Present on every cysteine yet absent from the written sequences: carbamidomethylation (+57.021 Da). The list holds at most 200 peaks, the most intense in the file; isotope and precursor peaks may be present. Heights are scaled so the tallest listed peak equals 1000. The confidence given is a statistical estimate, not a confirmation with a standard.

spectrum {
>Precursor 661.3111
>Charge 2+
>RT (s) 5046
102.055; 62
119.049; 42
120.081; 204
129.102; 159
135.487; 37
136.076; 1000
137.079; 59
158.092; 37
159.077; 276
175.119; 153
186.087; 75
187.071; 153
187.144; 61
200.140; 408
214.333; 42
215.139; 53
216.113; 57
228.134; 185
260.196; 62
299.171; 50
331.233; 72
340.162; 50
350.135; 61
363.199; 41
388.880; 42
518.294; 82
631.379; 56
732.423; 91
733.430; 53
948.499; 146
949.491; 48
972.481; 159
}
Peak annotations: immonium Y 136.08, a2 159.08, immonium F 120.08, y8 972.48, y1-H2O 129.10, b2 187.07, y3 331.23, immonium E 102.06, y2 260.20, b3 350.14, immonium Y isotope 137.08
Sequences that fit:
#1 DAYSEFMFALK [0.90]
Explained intensity: 56%
Backbone bonds with an ion: 4 of 10
Order not shown by the fragments: D1-A2, S4-F8, L10-K11

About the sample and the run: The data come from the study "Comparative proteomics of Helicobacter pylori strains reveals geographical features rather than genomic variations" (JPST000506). Enzyme used for proteolysis: trypsin.